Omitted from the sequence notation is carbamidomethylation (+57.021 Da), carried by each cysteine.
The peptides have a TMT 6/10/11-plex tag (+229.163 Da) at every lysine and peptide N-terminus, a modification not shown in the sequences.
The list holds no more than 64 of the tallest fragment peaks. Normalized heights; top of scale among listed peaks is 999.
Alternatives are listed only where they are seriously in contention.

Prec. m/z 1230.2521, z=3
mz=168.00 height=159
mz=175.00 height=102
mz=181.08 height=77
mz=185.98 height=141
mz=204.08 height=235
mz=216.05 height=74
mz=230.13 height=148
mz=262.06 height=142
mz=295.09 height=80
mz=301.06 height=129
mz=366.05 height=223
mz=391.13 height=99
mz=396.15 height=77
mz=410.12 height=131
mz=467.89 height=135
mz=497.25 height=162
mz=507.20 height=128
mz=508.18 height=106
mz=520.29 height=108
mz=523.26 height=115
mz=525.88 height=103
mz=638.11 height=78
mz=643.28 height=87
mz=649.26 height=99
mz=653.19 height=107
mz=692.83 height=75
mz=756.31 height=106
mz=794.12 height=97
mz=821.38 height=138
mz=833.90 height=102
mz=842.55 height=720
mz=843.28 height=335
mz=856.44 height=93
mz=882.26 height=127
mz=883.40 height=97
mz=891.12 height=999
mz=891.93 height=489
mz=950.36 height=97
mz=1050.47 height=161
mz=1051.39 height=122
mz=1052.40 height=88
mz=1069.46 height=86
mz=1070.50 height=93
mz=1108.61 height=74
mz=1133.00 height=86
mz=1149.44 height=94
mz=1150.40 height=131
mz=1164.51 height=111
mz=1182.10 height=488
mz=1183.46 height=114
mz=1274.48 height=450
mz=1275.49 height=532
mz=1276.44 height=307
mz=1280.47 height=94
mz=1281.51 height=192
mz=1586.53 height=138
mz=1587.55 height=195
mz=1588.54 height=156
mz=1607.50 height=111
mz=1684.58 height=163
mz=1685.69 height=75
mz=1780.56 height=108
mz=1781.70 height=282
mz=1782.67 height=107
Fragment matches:
| m/z | ion |
|---|---|
| 891.12 | y16 2+ |
| 842.55 | y15 2+ |
| 1274.48 | y11 |
| 497.25 | b3 |
| 1050.47 | b8-H2O |
| 262.06 | y2 |
| 1586.53 | y14 |
| 821.38 | y7 |
| 301.06 | b1 |
| 1051.39 | b8-H2O M+1 |
| 520.29 | y4 |
| 175.00 | y1 |
| 391.13 | y3 |
| 649.26 | y5 |
| 950.36 | y8 |
| 1149.44 | b9-H2O |
| 1280.47 | b10 |
| 1069.46 | b9-H3PO4 |
| 638.11 | y11 2+ |
| 692.83 | y12-H2O 2+ |
Best candidate: APVS[Phospho]STESVIQSNTPTPPPSQPLNETAEEESR
Certainty: outside chance
Alternative assignments: APVSS[Phospho]TESVIQSNTPTPPPSQPLNETAEEESR, outside chance; APVSST[Phospho]ESVIQSNTPTPPPSQPLNETAEEESR, outside chance
These differ only in where the modification sits.
Protein match: Echinoderm microtubule-associated protein-like 4 (EML4, Q9HC35) | Location: 884-915 | Taxon: Homo sapiens | Precursor neutral mass: 3687.734 Da

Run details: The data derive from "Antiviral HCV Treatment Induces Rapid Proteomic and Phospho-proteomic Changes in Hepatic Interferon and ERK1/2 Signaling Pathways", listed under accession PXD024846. The sample analysed here came from Homo sapiens. Conditions of this sample: material: liver biopsy; clinical group: chronic hepatitis C virus infection; treatment: before and after direct-acting antiviral therapy mixed in TMT plex. Mass spectrometer used: Orbitrap Fusion. Low-resolution MS/MS; allow 0.5 m/z on fragment masses.